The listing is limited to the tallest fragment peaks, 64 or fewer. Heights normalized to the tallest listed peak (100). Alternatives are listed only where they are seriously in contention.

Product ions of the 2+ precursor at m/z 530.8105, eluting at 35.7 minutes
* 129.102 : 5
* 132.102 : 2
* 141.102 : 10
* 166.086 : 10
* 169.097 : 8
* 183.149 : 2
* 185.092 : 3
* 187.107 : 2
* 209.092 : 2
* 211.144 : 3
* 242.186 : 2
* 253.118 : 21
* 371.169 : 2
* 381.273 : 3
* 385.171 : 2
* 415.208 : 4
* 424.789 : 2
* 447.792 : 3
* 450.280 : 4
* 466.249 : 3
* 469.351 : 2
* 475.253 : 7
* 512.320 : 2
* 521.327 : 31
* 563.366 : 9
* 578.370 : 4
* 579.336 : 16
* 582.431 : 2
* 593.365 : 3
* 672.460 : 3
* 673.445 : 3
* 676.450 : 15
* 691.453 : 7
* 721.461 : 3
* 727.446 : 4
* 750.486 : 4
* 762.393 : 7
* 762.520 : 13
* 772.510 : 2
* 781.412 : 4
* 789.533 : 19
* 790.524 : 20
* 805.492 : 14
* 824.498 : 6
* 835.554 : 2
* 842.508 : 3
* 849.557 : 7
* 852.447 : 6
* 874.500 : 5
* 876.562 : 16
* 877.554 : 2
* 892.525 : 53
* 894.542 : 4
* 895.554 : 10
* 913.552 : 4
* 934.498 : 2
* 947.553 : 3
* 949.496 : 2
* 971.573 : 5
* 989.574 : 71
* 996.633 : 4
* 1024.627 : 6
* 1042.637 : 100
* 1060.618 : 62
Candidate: APSELLRKF
Chance of being right: 99%
Precursor mass error: -1.2 ppm
Protein match: DnaJ homolog subfamily C member 12 (DNAJC12, Q9UKB3)
Order not shown by the fragments: R7-K8
Ion assignments: 141.10: a2 | 166.09: y1 | 169.10: b2 | 385.17: b4 | 450.28: y3 | 512.32: internal ELLR | 563.37: y4 | 676.45: y5 | 805.49: y6 | 892.53: y7 | 971.57: y8-H2O | 989.57: y8 | 1060.62: precursor

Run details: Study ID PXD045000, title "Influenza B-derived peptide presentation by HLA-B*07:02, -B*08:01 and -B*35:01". This one is from Homo sapiens. Sample conditions: strain: C1R.B*07:02; material: B-lymphoblastoid cells; genotype: transfected with HLA-B*07:02; treatment: uninfected; extract: HLA class I peptides immunopurified with W6/32 antibody; fraction: pool 9. Protease treatment was omitted before the peptides were measured. Instrument: Q Exactive.